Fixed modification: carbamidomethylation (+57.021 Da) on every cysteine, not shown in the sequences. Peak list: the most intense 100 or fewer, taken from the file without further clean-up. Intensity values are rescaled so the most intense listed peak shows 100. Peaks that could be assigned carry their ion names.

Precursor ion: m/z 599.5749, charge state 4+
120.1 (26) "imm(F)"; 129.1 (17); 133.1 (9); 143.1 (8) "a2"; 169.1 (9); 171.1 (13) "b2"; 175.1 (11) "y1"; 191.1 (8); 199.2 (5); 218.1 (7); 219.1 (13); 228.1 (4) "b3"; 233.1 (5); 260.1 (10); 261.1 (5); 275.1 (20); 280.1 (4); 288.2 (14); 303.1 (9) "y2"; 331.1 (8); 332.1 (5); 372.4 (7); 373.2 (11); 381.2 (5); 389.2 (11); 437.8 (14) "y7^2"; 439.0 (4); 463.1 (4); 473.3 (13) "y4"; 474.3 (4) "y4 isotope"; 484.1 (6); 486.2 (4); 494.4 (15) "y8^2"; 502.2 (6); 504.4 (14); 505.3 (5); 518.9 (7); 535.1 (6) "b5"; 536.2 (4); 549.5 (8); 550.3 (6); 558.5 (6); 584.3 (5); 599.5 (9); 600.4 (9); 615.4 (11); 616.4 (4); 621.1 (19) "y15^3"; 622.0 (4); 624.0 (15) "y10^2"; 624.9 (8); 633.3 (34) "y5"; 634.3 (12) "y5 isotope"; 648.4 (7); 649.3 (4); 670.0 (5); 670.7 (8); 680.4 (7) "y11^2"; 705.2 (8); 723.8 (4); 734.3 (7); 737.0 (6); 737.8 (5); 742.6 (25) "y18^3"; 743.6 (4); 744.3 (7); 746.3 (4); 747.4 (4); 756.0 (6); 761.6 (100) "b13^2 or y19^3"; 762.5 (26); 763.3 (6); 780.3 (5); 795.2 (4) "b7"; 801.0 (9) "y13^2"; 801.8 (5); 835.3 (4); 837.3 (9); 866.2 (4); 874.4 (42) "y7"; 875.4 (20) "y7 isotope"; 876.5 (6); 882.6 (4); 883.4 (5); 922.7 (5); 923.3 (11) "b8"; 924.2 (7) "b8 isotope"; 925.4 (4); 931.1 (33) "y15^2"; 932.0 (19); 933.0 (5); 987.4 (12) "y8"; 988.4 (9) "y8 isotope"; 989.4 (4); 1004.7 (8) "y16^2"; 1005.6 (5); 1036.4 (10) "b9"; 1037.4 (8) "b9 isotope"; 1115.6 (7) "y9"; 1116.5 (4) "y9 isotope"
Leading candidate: LGGCFPYKIIMQILQCGIKR (0.99)
Calculated monoisotopic mass: 2394.2738 Da; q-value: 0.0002; Taxon: Drosophila melanogaster; Neutral mass: 2394.270 Da; Residues the ladder does not order: L1-G2, P6-Y7, L14-Q15, G17-I18

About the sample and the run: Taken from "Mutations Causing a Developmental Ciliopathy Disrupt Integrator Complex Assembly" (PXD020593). Species listed for the study: Drosophila melanogaster and Homo sapiens. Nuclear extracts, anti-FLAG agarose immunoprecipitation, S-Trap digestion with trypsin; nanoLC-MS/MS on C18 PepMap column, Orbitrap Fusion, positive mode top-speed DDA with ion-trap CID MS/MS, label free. Enzyme used for proteolysis: trypsin. Source instrument: Orbitrap Fusion. Fragment m/z values are accurate only to about 0.5.